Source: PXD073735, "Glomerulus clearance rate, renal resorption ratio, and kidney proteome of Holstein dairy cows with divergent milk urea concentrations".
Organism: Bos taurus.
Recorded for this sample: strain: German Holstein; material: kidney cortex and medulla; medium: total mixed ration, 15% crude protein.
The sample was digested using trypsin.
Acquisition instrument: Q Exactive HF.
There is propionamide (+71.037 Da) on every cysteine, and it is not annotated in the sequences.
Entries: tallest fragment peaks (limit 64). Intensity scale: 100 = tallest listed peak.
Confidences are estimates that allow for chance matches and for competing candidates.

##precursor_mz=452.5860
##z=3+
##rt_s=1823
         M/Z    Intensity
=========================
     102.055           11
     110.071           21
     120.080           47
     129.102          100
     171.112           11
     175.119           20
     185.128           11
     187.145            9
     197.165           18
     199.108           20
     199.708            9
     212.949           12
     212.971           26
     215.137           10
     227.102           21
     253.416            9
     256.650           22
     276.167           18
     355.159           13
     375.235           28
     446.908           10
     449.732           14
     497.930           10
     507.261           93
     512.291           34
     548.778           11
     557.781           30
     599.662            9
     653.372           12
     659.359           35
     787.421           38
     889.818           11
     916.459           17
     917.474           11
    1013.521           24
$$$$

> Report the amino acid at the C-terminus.
Arginine [R].

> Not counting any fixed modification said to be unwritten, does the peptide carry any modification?
None to report.

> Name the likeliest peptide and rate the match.
KLTPEQFHVTR
Match confidence: very high, 99%

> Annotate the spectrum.
102.055 Imm-E; 110.071 Imm-H; 120.080 Imm-F; 171.112 int(TP-CO); 175.119 y1; 187.145 int(LT-CO); 199.108 int(TP); 215.137 int(LT); 227.102 int(PE); 256.650 y4^2+; 276.167 y2; 355.159 int(PEQ); 375.235 y3; 446.908 p-NH3^3+; 449.732 y7-H2O^2+; 507.261 y8^2+; 512.291 y4; 548.778 y9-H2O^2+; 557.781 y9^2+; 659.359 y5; 787.421 y6; 916.459 y7; 1013.521 y8

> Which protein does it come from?
Peptide-methionine (R)-S-oxide reductase (MSRB2, F1MGJ1), residues 183 to 193.